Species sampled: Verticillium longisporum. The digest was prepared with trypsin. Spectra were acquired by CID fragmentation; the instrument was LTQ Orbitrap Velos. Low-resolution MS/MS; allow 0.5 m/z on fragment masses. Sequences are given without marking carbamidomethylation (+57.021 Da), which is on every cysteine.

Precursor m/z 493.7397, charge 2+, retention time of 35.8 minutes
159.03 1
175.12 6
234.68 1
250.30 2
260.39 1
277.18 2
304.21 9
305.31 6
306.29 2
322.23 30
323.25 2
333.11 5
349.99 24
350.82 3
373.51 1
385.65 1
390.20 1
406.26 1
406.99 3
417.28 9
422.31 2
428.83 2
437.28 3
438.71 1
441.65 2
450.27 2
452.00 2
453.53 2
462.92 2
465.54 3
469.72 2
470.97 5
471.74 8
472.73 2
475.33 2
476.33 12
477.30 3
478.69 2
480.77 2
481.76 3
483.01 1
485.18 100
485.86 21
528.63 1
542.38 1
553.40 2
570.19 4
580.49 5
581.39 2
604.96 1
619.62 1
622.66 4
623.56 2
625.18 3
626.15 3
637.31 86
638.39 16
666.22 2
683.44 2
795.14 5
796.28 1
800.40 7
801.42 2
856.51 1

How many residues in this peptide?
The peptide has 7 residues.

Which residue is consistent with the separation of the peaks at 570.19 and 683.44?
Spacing 113.25 -> leucine or isoleucine (L/I), residue mass 113.08.

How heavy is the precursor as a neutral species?
Multiplying (m/z − 1.00728) by 2 gives a neutral mass of 985.465 Da.

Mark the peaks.
175.12,y1
304.21,y2
322.23,a2
349.99,b2
350.82,b2 iso1
417.28,y3
485.18,p-H2O 2+
570.19,b4
637.31,y5
638.39,y5 iso1
683.44,b5
800.40,y6
801.42,y6 iso1

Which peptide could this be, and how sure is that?
WYGYLER
Est. probability: 99%

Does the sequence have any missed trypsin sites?
There are none.

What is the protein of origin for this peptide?
Amidase domain-containing protein (BN1708_009017, A0A0G4KEU3), residues 569 to 575; it is shared, with other genes numbering 6.

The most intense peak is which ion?
The peak at m/z 485.18 belongs to p-H2O 2+, i.e. the whole peptide after loss of water.